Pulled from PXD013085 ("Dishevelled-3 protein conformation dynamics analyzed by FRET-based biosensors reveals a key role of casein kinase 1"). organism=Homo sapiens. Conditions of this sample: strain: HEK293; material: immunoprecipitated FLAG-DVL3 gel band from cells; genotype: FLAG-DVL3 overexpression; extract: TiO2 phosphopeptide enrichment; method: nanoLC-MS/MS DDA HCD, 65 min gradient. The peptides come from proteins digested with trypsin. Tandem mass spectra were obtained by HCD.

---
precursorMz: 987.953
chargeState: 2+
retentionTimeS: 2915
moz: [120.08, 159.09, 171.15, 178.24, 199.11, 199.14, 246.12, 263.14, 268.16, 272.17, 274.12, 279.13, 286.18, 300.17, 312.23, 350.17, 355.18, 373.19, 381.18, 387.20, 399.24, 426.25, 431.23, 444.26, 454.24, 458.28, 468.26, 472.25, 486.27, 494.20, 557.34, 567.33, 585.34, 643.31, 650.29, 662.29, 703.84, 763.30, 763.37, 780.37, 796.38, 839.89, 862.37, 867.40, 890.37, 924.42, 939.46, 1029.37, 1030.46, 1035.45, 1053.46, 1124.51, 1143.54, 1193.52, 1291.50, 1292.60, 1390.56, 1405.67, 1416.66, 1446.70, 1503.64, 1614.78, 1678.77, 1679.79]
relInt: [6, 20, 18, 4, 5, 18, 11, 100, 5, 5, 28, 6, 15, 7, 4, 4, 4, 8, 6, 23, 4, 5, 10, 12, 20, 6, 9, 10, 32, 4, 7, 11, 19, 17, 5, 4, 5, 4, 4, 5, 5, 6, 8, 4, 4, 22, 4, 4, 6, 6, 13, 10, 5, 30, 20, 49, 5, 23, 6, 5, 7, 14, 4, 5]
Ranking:
1. VVSWLVS(+79.97)AEGSHPDPAPF: 0.99
Share of listed intensity explained: 79% | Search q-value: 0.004 | Protein match: Segment polarity protein dishevelled homolog DVL-3 (DVL3, Q92997) | Organism: Homo sapiens | Neutral mass: 1973.891 Da | Peptide ends: one end was not made by the enzyme
Annotated peaks: 263.14 is y_2, 431.23 is y_4, 643.31 is y_6, 780.37 is y_7, 867.40 is y_8, 924.42 is y_9, 1053.46 is y_10, 1124.51 is y_11, 1291.50 is y_12, 1390.56 is y_13, 1503.64 is y_14, 199.14 is b_2, 286.18 is b_3, 472.25 is b_4, 585.34 is b_5, 1035.45 is y_10-H2O, 1193.52 is y_12-H3PO4, 1405.67 is y_14-H3PO4, 796.38 is y_15-H3PO4²⁺, 1678.77 is y_16-H3PO4, 839.89 is y_16-H3PO4²⁺, 268.16 is b_3-H2O, 454.24 is b_4-H2O, 567.33 is b_5-H2O, 1446.70 is b_14-H3PO4, 1614.78 is b_16-H3PO4, 171.15 is a_2, 444.26 is a_4, 557.34 is a_5, 246.12 is SW-CO internal, 272.17 is WL-CO internal, 274.12 is SW internal, 300.17 is WL internal, 355.18 is VSW-H2O internal, 373.19 is VSW internal, 381.18 is PDPA internal, 387.20 is SWL internal, 399.24 is WLV internal, 486.27 is VSWL internal, 120.08 is imm(F), 159.09 is imm(W)